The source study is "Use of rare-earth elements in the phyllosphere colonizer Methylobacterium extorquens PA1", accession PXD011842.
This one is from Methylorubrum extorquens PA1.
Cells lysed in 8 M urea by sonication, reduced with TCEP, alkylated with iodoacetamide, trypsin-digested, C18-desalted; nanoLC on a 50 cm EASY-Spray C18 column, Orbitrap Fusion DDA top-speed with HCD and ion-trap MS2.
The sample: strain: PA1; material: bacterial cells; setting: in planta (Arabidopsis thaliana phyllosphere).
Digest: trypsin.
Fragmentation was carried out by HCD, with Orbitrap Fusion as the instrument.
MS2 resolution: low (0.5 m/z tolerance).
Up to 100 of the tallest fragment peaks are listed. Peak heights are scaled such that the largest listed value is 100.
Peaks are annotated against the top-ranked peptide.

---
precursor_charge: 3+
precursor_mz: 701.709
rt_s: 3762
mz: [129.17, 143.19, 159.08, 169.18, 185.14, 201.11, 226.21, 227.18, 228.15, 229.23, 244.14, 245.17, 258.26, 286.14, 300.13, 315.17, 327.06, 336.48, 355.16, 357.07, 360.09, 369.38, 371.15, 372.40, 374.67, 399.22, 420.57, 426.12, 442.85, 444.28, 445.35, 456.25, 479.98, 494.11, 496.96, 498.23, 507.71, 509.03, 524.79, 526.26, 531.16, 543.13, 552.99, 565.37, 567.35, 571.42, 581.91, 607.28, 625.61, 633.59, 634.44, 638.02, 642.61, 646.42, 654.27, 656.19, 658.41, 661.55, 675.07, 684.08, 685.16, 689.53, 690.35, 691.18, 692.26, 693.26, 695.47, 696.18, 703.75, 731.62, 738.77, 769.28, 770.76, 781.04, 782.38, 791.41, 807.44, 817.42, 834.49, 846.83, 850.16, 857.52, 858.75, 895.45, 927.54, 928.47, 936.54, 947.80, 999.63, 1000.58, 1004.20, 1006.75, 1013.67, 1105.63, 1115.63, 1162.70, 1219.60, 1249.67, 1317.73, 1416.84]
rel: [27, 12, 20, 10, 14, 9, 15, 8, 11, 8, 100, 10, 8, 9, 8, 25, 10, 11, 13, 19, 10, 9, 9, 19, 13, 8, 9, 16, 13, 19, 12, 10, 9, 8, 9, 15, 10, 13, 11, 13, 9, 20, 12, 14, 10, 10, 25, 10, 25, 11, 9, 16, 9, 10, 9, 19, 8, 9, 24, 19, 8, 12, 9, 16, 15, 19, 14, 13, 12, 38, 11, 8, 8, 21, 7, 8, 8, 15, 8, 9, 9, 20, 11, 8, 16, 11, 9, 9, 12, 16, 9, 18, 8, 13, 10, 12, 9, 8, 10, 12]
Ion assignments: 244.14 y2 or b3, 731.62 y14++, 129.17 y1-H2O, 315.17 b4, 625.61 y12++, 581.91 y11++, 675.07 y13++, 781.04 y15++, 543.13 b6, 159.08 a2, 444.28 b5, 426.12 b5-H2O, 226.21 y2-H2O or b3-H2O, 1162.70 y11, 169.18 b2-H2O, 936.54 y9, 1249.67 y12
Sequence: DAGAEVVLVSPEGGRPPLDPK
Conf.: very likely, 90%
Close rivals: none
PTMs: none
Formula: C92H151N25O31
Calculated mass: 2102.1008 Da
Share of listed intensity explained: 31%
Measured neutral mass: 2102.105 Da
Order taken from the database: D1-A4, P11-E12, G13-K21